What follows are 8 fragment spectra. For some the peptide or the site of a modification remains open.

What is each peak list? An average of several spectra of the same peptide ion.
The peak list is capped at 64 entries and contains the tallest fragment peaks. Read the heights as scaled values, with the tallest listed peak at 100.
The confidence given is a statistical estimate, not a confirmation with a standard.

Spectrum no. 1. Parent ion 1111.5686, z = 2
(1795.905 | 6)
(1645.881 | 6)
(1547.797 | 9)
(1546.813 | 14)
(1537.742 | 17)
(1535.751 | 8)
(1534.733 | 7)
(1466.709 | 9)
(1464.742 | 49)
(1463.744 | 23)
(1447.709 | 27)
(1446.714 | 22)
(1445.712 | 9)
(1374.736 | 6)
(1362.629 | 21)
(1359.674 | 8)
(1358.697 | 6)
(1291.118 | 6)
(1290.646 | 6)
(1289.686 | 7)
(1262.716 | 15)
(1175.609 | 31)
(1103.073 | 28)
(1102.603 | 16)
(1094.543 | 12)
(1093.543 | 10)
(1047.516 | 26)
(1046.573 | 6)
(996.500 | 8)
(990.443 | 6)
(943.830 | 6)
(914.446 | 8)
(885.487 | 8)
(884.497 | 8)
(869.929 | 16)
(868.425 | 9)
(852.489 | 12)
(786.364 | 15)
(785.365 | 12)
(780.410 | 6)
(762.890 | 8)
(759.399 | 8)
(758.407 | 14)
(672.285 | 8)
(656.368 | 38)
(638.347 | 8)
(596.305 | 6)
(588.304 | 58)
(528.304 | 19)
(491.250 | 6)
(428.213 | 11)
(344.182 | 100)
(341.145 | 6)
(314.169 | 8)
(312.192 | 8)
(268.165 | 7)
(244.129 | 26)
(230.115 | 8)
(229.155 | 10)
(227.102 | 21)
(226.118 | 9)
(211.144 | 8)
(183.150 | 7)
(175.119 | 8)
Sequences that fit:
1) YQGVEVGTVQDISLSDDLRK: 60%
Fragment matches: 1046.573 -> y9; 1102.603 -> p-H2O^2+; 1103.073 -> p-NH3^2+; 1289.686 -> b12; 1358.697 -> b13-H2O; 1359.674 -> b13-NH3; 1546.813 -> y14; 1547.797 -> y14 M+1; 1645.881 -> y15

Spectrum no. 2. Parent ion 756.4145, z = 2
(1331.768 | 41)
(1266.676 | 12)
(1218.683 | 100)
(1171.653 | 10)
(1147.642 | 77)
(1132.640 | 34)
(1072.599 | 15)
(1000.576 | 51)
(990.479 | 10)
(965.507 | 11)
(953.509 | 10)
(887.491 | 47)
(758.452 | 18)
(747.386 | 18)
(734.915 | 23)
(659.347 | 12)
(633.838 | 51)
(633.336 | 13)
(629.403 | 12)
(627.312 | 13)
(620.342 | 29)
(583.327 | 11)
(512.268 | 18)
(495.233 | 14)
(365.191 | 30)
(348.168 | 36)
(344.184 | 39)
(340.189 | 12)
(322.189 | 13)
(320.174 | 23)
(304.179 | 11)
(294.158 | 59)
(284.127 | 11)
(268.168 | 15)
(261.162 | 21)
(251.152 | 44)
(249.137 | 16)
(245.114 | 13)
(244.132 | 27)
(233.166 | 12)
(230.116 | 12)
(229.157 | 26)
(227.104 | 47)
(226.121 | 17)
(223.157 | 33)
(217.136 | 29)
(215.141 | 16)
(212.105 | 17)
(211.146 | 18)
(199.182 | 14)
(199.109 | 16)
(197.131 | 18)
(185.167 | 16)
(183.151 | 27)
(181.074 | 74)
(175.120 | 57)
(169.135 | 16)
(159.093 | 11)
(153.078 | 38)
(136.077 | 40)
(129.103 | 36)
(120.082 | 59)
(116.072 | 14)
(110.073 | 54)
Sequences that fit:
1) (+43.01)-HLAFIEEILLDR: 99%
Elemental formula: C69H110N18O20
Bond coverage: 8 of 11
Protein match: Pyruvate dehydrogenase complex repressor (pdhR, P0ACL9)
Fragment matches: 110.073 -> imm H; 120.082 -> imm F; 153.078 -> a1; 175.120 -> y1; 181.074 -> b1; 233.166 -> FI-CO internal; 261.162 -> FI internal; 294.158 -> b2; 512.268 -> b4; 629.403 -> y5; 758.452 -> y6; 887.491 -> y7; 1000.576 -> y8; 1147.642 -> y9; 1218.683 -> y10; 1331.768 -> y11

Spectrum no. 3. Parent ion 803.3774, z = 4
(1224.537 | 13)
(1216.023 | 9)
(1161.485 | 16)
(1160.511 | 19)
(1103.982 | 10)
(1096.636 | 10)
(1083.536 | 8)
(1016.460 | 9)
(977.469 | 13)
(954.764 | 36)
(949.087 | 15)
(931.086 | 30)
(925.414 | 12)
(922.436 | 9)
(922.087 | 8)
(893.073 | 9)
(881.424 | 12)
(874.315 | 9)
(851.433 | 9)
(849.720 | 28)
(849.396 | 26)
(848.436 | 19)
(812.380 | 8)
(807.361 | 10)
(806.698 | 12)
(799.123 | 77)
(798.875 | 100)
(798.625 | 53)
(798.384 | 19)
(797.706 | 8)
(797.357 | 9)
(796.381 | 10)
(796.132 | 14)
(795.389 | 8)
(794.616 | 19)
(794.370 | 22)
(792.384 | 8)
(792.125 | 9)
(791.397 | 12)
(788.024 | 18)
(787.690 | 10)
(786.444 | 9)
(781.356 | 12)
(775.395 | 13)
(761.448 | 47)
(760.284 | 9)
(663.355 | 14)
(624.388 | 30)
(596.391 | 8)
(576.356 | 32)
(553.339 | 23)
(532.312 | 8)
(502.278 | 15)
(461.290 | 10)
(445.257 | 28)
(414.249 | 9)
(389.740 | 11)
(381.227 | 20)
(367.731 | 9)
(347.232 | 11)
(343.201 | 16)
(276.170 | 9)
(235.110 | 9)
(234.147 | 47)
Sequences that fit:
1) SGIRPLHQNCSFENYRVECEGQMNALSK: 90%
Elemental formula: C134H212N42O44S3
Bond coverage: 11 of 27
Protein match: Replicative helicase loader DnaC (dnaC, P0AEF0)
Fragment matches: 234.147 -> y2; 235.110 -> SF internal; 347.232 -> y3; 381.227 -> b7^2+; 414.249 -> b4; 445.257 -> b8^2+; 502.278 -> b9^2+; 532.312 -> y5; 596.391 -> a6; 624.388 -> b6; 663.355 -> y6; 761.448 -> b7; 792.384 -> b14^2+; 798.875 -> p-H2O^4+; 799.123 -> p-NH3^4+; 848.436 -> y8

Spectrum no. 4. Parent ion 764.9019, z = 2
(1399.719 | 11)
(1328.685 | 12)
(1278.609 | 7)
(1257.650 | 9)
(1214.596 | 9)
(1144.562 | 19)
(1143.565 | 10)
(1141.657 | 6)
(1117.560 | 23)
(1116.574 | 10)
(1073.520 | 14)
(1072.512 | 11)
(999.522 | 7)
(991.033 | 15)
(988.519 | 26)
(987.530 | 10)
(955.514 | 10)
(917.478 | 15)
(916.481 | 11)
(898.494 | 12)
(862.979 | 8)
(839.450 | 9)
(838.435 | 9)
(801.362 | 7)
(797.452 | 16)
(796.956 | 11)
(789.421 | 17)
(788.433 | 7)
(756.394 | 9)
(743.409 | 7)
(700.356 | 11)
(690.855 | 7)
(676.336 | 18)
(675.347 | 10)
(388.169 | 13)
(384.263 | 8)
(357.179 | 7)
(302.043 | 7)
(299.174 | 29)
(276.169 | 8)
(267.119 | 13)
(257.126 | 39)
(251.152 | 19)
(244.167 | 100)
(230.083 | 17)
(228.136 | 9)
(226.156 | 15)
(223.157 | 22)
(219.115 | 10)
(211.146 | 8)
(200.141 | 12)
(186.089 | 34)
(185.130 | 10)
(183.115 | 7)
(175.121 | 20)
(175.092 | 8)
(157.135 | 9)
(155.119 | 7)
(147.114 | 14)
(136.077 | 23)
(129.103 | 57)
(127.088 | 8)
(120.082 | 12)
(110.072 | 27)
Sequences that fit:
1) IANLEAQLAEAQ(+0.98)TR: 80%
2) IANLEAQ(+0.98)LAEAQTR: 20%
Fragment matches (best match): 157.135 -> a2; 175.121 -> y1; 185.130 -> b2; 276.169 -> y2; 299.174 -> b3; 357.179 -> NLE internal; 676.336 -> y6; 756.394 -> p-NH3^2+; 789.421 -> y7; 917.478 -> y8; 988.519 -> y9; 1117.560 -> y10

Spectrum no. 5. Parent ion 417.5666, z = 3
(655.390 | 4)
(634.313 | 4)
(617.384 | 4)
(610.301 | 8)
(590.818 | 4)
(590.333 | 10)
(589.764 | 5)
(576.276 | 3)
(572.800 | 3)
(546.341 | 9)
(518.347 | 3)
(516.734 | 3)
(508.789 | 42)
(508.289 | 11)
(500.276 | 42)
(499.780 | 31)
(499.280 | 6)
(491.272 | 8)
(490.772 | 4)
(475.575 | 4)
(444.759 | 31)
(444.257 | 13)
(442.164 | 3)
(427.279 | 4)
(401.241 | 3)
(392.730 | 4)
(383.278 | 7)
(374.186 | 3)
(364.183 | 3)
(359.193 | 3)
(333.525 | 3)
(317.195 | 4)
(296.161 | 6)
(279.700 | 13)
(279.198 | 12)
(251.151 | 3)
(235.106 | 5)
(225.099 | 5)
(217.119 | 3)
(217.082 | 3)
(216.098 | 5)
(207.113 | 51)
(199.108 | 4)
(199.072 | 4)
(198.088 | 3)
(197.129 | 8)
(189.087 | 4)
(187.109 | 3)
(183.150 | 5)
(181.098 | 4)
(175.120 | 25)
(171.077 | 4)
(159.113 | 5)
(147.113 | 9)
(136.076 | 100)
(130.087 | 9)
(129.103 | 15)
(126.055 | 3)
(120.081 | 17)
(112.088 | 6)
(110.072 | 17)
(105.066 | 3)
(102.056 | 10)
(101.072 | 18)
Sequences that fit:
1) RILYASETAAR: 99%
Elemental formula: C54H91N17O17
Bond coverage: 5 of 10
Protein match: Lipophilic envelope-spanning tunnel protein B (letB, P76272)
Fragment matches: 102.056 -> imm E; 112.088 -> imm R-NH3; 136.076 -> imm Y; 175.120 -> y1; 317.195 -> y3; 383.278 -> b3; 518.347 -> a4; 546.341 -> b4; 617.384 -> b5; 634.313 -> y6

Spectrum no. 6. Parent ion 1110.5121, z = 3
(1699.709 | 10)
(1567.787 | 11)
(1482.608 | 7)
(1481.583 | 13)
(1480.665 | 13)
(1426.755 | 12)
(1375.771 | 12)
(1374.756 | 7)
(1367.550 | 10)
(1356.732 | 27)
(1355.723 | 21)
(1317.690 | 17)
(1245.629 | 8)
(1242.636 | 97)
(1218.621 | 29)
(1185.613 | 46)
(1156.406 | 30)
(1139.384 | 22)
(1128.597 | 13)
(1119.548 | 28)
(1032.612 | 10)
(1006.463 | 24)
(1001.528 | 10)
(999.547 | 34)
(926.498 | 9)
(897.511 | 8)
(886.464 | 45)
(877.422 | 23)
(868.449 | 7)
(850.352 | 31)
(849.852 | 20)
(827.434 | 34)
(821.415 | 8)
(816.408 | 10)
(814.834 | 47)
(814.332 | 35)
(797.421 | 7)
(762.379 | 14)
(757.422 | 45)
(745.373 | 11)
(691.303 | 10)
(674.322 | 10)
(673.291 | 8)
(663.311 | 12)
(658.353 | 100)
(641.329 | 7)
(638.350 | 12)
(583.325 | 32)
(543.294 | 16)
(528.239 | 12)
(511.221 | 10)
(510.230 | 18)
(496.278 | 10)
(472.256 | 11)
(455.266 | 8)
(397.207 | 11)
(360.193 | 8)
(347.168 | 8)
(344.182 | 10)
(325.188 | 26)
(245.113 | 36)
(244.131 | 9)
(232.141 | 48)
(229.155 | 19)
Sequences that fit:
1) EGNNLYC(+57.02)E(+79.97)VPINFAMAALGGEIEVPTLDGR: 90%
Elemental formula: C141H222N37O50PS2
Bond coverage: 13 of 29
Protein match: Chaperone protein DnaJ (dnaJ, P08622)
Fragment matches: 232.141 -> y2; 325.188 -> PIN internal; 347.168 -> y3; 472.256 -> PINF internal; 510.230 -> b5-H2O; 511.221 -> b5-NH3; 528.239 -> b5; 543.294 -> y5-H2O; 641.329 -> y6-NH3; 658.353 -> y6; 663.311 -> a6; 673.291 -> b6-H2O; 691.303 -> b6; 757.422 -> y7; 868.449 -> y8-H2O; 886.464 -> y8; 999.547 -> y9; 1128.597 -> y10; 1185.613 -> y11; 1242.636 -> y12; 1355.723 -> y13; 1356.732 -> y13 M+1; 1426.755 -> y14

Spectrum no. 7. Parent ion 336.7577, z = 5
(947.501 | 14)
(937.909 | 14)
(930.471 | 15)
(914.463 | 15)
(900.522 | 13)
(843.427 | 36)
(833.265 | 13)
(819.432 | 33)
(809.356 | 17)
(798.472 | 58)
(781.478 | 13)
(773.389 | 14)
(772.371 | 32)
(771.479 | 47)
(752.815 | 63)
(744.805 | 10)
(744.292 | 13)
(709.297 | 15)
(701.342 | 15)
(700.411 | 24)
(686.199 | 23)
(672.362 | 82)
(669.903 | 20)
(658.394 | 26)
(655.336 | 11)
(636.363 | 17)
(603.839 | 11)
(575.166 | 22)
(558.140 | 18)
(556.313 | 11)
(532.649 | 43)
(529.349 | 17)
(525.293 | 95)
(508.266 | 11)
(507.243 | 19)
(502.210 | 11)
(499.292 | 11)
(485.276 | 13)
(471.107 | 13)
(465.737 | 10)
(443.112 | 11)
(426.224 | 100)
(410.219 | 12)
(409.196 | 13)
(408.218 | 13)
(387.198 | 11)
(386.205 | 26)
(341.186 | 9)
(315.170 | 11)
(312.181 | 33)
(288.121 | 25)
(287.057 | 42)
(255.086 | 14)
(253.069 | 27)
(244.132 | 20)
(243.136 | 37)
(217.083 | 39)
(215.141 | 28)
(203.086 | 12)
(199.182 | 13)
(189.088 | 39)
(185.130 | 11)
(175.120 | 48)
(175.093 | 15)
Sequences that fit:
1) DAALSC(+57.02)DQFFVNHR: 99%
Elemental formula: C72H106N22O23S
Bond coverage: 6 of 13
Protein match: Small ribosomal subunit protein uS2 (rpsB, P0A7V0)
Fragment matches: 175.120 -> y1; 312.181 -> y2; 408.218 -> y3-H2O; 409.196 -> y3-NH3; 410.219 -> y6^2+; 426.224 -> y3; 465.737 -> y7-NH3^2+; 508.266 -> y4-NH3; 525.293 -> y4; 655.336 -> y5-NH3; 672.362 -> y5; 819.432 -> y6; 930.471 -> y7-NH3

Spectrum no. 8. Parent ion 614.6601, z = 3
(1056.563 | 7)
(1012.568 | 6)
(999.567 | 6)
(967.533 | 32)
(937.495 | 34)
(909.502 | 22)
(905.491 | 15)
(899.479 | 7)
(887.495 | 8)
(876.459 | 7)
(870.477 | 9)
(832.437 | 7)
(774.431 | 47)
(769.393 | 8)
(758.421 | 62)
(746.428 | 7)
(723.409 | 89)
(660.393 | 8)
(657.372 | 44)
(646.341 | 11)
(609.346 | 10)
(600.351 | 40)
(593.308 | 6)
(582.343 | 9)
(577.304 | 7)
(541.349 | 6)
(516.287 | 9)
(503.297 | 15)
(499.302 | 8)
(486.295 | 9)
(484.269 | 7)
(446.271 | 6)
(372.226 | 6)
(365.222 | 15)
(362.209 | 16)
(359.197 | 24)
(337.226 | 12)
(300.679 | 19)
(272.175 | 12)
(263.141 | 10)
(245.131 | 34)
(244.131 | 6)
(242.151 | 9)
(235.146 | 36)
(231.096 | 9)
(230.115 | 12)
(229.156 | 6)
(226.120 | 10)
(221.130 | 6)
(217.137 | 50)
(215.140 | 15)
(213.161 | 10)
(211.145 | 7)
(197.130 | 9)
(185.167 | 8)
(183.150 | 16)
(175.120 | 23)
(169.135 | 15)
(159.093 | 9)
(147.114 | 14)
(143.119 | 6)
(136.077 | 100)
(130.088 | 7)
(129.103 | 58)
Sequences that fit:
1) FRVSLGNYFTGPGSIAR: 99%
Elemental formula: C84H128N24O23
Bond coverage: 9 of 16
Protein match: Carbohydrate diacid regulator (cdaR, P37047)
Fragment matches: 136.077 -> imm Y; 175.120 -> y1; 300.679 -> y6^2+; 446.271 -> y4; 503.297 -> y5; 582.343 -> y6-H2O; 593.308 -> b10^2+; 600.351 -> y6; 657.372 -> y7; 660.393 -> b6; 746.428 -> a7; 758.421 -> y8; 774.431 -> b7; 905.491 -> y9; 909.502 -> a8; 937.495 -> b8

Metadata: This sample is of Escherichia coli origin. Fragmentation method: HCD.